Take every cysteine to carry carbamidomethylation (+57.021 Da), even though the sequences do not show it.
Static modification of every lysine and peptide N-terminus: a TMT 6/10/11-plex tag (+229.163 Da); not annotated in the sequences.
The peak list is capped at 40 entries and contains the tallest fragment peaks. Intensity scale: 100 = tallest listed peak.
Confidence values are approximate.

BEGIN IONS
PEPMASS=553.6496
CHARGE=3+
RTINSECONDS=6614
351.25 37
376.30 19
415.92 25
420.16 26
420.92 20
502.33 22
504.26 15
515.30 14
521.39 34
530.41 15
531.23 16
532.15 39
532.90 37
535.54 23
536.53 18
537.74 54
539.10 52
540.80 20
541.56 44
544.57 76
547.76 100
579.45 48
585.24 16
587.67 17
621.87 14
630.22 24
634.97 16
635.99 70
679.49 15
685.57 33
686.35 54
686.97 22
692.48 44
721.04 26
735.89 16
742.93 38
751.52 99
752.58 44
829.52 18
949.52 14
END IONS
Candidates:
#1 ISRDEAQQLITR (near certain)
Monoisotopic mass: 1657.9314 Da
Precursor error: -2.7 ppm
Explained intensity: 35%
Bond coverage: 8 of 11
Taxon: Rattus norvegicus
Residues the ladder does not order: I1-R3, A6-Q7
Annotation:
y4: 502.33
y5: 630.22
y7: 829.52
y9 2+: 537.74
b4 2+: 351.25
b7 2+: 515.30
b8 2+: 579.45
b9 2+: 635.99
b10 2+: 692.48
b11 2+: 742.93
prec-H2O 3+: 547.76

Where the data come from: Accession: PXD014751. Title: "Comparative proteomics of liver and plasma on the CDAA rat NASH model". Organism(s): Rattus norvegicus. Sample details: strain: Han Wistar (RjHan:WI); time: 12 weeks on diet; diet: CDAA and CSAA animals mixed in one TMT plex. The proteins underwent trypsin digestion. Mass spectrometer: Orbitrap Fusion Lumos. Fragmentation method: CID. Low-resolution MS/MS; allow 0.5 m/z on fragment masses.